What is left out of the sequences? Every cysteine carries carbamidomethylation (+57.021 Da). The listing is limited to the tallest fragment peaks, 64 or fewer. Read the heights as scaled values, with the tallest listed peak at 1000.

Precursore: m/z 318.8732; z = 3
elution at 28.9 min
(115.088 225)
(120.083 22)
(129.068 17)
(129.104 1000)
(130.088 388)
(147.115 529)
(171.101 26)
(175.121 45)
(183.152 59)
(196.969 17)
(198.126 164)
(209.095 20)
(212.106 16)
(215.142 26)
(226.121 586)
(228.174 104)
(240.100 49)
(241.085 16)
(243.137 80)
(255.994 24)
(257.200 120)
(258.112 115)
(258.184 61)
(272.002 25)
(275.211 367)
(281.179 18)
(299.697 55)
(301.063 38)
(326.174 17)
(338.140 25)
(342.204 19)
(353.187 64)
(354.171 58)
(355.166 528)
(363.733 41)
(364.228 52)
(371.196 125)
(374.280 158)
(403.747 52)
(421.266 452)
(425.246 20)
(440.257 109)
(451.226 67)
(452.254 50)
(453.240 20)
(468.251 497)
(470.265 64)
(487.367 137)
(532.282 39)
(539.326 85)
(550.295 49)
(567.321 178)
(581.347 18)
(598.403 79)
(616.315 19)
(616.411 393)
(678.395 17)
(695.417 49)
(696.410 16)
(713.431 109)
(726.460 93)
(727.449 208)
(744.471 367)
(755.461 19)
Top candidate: IPQEIVKK
Confidence: 50%
Not ruled out: IPQELVKK (confidence 50%)
The I/L forms fit the peaks equally well.
Precursor neutral mass: 953.598 Da
What each peak is, taking the likeliest candidate:
147.115  y1 +K
275.211  y2 +K
374.280  y3 +V
487.367  y4 +I
616.411  y5 +E
744.471  y6 +Q
421.266  y7++ +P
281.179  y7+++
468.251  b4
129.104  y1-H2O
130.088  y1-NH3
257.200  y2-H2O
258.184  y2-NH3
598.403  y5-H2O
726.460  y6-H2O
727.449  y6-NH3
363.733  y6-H2O++
364.228  y6-NH3++
451.226  b4-NH3
183.152  a2
440.257  a4
198.126  internal PQ-CO
215.142  internal EI-CO
226.121  internal PQ
228.174  internal VK
240.100  internal QE-H2O
243.137  internal EI
258.112  internal QE
342.204  internal EIV
353.187  internal QEI-H2O
355.166  internal PQE
371.196  internal QEI
470.265  internal QEIV
567.321  internal PQEIV
695.417  internal PQEIVK

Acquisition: The sample material stems from Homo sapiens. The proteins had been digested by trypsin. Fragmentation = HCD.